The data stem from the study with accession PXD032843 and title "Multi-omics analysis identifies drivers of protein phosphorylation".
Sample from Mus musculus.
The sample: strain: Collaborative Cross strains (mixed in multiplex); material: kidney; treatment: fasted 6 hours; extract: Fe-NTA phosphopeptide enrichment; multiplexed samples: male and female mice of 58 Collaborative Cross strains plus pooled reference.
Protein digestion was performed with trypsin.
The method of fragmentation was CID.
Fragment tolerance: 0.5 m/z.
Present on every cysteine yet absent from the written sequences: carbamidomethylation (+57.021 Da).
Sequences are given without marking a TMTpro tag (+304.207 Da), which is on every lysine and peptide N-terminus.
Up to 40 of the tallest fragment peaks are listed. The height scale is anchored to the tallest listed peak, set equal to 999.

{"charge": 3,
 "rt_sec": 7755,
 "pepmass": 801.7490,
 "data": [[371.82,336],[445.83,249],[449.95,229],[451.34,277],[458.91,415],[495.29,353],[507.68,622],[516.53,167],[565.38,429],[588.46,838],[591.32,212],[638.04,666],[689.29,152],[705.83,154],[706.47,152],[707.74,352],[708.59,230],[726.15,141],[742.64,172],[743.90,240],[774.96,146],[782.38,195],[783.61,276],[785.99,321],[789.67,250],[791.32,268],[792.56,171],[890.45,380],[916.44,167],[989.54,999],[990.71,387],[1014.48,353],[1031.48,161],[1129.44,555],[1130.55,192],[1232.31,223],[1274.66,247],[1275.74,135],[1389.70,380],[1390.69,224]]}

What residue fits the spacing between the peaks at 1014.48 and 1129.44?
The gap is 114.96, which matches aspartate (D), residue mass 115.03.

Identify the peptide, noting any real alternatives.
EEDLVVWVDPLDGT[Phospho]K
Confidence: 0.99

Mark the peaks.
445.83 → b_5++
451.34 → y_1
458.91 → y_6-H3PO4++
495.29 → b_6++
507.68 → y_6++
516.53 → y_7-H3PO4++
565.38 → y_7++
588.46 → b_7++
591.32 → y_3-H3PO4
638.04 → b_8++
689.29 → y_3
706.47 → y_4-H3PO4
707.74 → y_9++
743.90 → b_10++
791.32 → b_4
890.45 → b_5
916.44 → y_6-H3PO4
989.54 → b_6
990.71 → b_6 isotope
1014.48 → y_6
1031.48 → y_7-H3PO4
1129.44 → y_7
1130.55 → y_7 isotope
1274.66 → b_8
1275.74 → b_8 isotope
1389.70 → b_9
1390.69 → b_9 isotope

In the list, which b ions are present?
b4, b5, b6, b7, b8, b9 and b10.